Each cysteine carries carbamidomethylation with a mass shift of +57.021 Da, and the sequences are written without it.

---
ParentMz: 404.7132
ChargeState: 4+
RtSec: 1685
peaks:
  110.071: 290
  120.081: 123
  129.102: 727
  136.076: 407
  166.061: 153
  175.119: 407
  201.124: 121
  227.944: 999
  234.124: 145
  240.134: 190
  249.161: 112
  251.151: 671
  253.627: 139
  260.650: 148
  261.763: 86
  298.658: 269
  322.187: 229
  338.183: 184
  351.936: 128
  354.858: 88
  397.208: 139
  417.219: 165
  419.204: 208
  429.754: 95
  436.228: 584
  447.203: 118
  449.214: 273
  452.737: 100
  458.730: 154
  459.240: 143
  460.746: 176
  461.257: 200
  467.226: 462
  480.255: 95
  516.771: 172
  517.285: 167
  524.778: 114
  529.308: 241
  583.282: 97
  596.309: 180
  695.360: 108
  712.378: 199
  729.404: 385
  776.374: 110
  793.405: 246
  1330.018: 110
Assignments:
ion	m/z
y1+ +R	175.119
y2+ +F	322.187
y3+ +N	436.228
y6+ +PLM[Oxidation]	793.405
y6++	397.208
y7++ +K	461.257
b2+ +LH	251.151
b3+ +S	338.183
b4+ +E	467.226
b8++	460.746
b9++ +L	517.285
y3-NH3+	419.204
y6-CH4SO+	729.404
y6-NH3+	776.374
y7-NH3++	452.737
y8-H2O++	516.771
b4-H2O+	449.214
immonium H	110.071
immonium F	120.081
Peptide call: LHSEVEKPLM[Oxidation]NFR
Est. probability: 0.99
Theoretical neutral mass: 1614.8188 Da
Precursor mass error: +3.0 ppm
Neutral mass: 1614.824 Da

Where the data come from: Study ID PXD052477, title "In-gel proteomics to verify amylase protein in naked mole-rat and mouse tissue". The study covers Mus musculus and Heterocephalus glaber. Recorded for this sample: extract: in-gel tryptic digest. Protease used: trypsin. MS instrument: Orbitrap Exploris 480 | fragmentation: HCD.